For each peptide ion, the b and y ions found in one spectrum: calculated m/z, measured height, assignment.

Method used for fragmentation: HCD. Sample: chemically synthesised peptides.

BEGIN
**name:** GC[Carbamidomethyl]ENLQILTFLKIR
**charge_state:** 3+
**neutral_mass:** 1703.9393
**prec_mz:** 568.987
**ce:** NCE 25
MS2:
175.1190; 1 [y1]
218.0594; 31 [b2]
288.2030; 2 [y2]
338.7289; 1 [y5++]
347.1020; 5 [b3]
389.2527; 4 [y6++]
416.2980; 2 [y3]
445.7947; 5 [y7++]
461.1449; 2 [b4]
502.3368; 6 [y8++]
529.3820; 2 [y4]
566.3661; 19 [y9++]
574.2290; 3 [b5]
622.9081; 15 [y10++]
676.4504; 3 [y5]
679.9296; 37 [y11++]
702.2875; 1 [b6]
744.4509; 100 [y12++]
777.4981; 7 [y6]
890.5822; 5 [y7]
1003.6663; 3 [y8]
1131.7249; 1 [y9]
END

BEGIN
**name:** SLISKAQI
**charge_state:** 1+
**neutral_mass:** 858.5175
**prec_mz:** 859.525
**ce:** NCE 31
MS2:
201.1234; 72 [b2]
314.2074; 43 [b3]
401.2395; 38 [b4]
459.2926; 37 [y4]
529.3344; 18 [b5]
546.3246; 53 [y5]
600.3715; 100 [b6]
659.4086; 17 [y6]
728.4301; 37 [b7]
END

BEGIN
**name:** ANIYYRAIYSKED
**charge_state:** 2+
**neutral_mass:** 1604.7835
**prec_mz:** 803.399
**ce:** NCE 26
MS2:
134.0448; 3 [y1]
186.0873; 58 [b2]
263.0874; 5 [y2]
299.1714; 28 [b3]
391.1823; 27 [y3]
462.2347; 7 [b4]
478.2144; 40 [y4]
491.2536; 6 [y8++]
641.2777; 31 [y5]
654.3170; 21 [y10++]
710.8590; 15 [y11++]
736.8802; 100 [b12++]
754.3618; 5 [y6]
767.8804; 5 [y12++]
781.3992; 9 [b6]
825.3989; 5 [y7]
852.4363; 10 [b7]
965.5203; 48 [b8]
981.5000; 5 [y8]
1128.5836; 50 [b9]
1144.5634; 16 [y9]
1215.6157; 34 [b10]
1307.6266; 33 [y10]
1343.7107; 14 [b11]
1420.7107; 6 [y11]
END

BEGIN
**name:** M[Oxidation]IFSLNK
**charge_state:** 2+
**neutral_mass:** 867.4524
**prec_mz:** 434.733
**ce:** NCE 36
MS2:
147.1128; 39 [y1]
261.1267; 19 [b2]
261.1557; 100 [y2]
374.2398; 26 [y3]
408.1952; 7 [b3]
461.2718; 48 [y4]
608.3402; 37 [y5]
721.4243; 4 [y6]
END

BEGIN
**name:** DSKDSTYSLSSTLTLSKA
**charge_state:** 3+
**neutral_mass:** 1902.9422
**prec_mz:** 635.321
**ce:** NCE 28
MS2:
203.0663; 6 [b2]
218.1499; 26 [y2]
305.1819; 41 [y3]
316.7025; 1 [y6++]
317.6376; 1 [b6++]
331.1612; 4 [b3]
399.1692; 5 [b7++]
410.7424; 2 [y8++]
418.2660; 28 [y4]
442.6852; 26 [b8++]
446.1881; 7 [b4]
499.2273; 11 [b9++]
510.8004; 2 [y10++]
519.3137; 73 [y5]
533.2202; 7 [b5]
542.7433; 34 [b10++]
632.3978; 41 [y6]
634.2679; 27 [b6]
635.8481; 8 [y12++]
693.3252; 2 [b13++]
733.4454; 35 [y7]
743.8490; 5 [b14++]
797.3312; 33 [b7]
820.4775; 58 [y8]
843.9070; 3 [b16++]
851.4489; 2 [y16++]
884.3632; 60 [b8]
907.5095; 100 [y9]
997.4473; 17 [b9]
1020.5936; 10 [y10]
1084.4794; 6 [b10]
1107.6256; 10 [y11]
END

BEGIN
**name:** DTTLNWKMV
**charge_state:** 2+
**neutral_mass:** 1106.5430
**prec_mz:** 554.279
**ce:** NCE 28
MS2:
118.0863; 43 [y1]
217.0819; 49 [b2]
249.1267; 60 [y2]
318.1296; 23 [b3]
377.2217; 42 [y3]
395.7177; 4 [y6++]
430.2191; 8 [b7++]
431.2137; 10 [b4]
446.2415; 17 [y7++]
495.7393; 2 [b8++]
496.7653; 3 [y8++]
545.2566; 29 [b5]
563.3010; 36 [y4]
677.3439; 100 [y5]
731.3359; 24 [b6]
790.4280; 46 [y6]
859.4308; 9 [b7]
891.4757; 57 [y7]
990.4713; 32 [b8]
END

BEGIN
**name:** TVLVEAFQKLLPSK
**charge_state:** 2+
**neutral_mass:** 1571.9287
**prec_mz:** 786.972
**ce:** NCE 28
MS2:
147.1128; 6 [y1]
201.1234; 32 [b2]
234.1448; 4 [y2]
314.2074; 40 [b3]
331.1976; 100 [y3]
413.2758; 9 [b4]
444.2816; 20 [y4]
508.7924; 3 [b9++]
516.3160; 2 [y9++]
542.3184; 5 [b5]
557.3657; 5 [y5]
580.8373; 5 [y10++]
613.3555; 6 [b6]
630.3715; 21 [y11++]
685.4607; 7 [y6]
686.9136; 48 [y12++]
736.4478; 3 [y13++]
760.4240; 5 [b7]
813.5193; 7 [y7]
888.4825; 5 [b8]
960.5877; 16 [y8]
1016.5775; 4 [b9]
1031.6248; 20 [y9]
1129.6616; 17 [b10]
1160.6674; 35 [y10]
1242.7456; 42 [b11]
1259.7358; 16 [y11]
1372.8198; 11 [y12]
1426.8304; 1 [b13]
END

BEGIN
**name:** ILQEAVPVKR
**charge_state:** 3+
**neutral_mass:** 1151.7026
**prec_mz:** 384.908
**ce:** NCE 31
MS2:
175.1190; 32 [y1]
227.1754; 9 [b2]
250.1712; 25 [y4++]
299.7054; 3 [y5++]
303.2139; 6 [y2]
335.2239; 1 [y6++]
355.2340; 2 [b3]
399.7452; 4 [y7++]
402.2823; 7 [y3]
463.7745; 5 [y8++]
484.2766; 3 [b4]
499.3351; 100 [y4]
520.3166; 6 [y9++]
555.3137; 2 [b5]
598.4035; 10 [y5]
669.4406; 25 [y6]
798.4832; 23 [y7]
END

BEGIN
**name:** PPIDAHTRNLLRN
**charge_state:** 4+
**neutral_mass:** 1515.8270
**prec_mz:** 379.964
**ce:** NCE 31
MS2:
195.1128; 2 [b2]
289.1619; 3 [y2]
308.1969; 2 [b3]
341.8651; 11 [y8+++]
365.5441; 10 [y9+++]
393.2407; 4 [y6++]
402.2459; 4 [y3]
403.8864; 2 [y10+++]
423.2238; 26 [b4]
441.5811; 2 [y11+++]
443.7645; 30 [y7++]
462.2651; 3 [b12+++]
473.9320; 25 [y12+++]
494.2609; 5 [b5]
512.2939; 12 [y8++]
515.3300; 3 [y4]
547.8125; 43 [y9++]
605.3260; 100 [y10++]
629.3729; 3 [y5]
661.8680; 68 [y11++]
END

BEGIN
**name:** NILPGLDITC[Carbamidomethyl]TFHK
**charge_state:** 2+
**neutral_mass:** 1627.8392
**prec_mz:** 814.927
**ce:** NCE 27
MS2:
147.1128; 2 [y1]
228.1343; 56 [b2]
284.1717; 2 [y2]
341.2183; 27 [b3]
495.2926; 3 [b5]
608.3766; 3 [b6]
644.8214; 81 [y11++]
701.3634; 34 [y12++]
1021.4772; 10 [y8]
1134.5612; 2 [y9]
1191.5826; 7 [y10]
1288.6354; 100 [y11]
1401.7195; 10 [y12]
END

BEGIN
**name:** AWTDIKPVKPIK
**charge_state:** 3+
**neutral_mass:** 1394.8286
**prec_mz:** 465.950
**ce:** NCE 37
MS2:
147.1128; 32 [y1]
258.1237; 34 [b2]
260.1969; 11 [y2]
341.2365; 9 [y6++]
357.2496; 97 [y3]
359.1714; 1 [b3]
405.2840; 8 [y7++]
461.8260; 5 [y8++]
474.1983; 1 [b4]
485.3446; 22 [y4]
519.3395; 4 [y9++]
569.8633; 11 [y10++]
584.4130; 6 [y5]
662.9030; 2 [y11++]
681.4658; 100 [y6]
809.5607; 16 [y7]
922.6448; 4 [y8]
1037.6718; 3 [y9]
END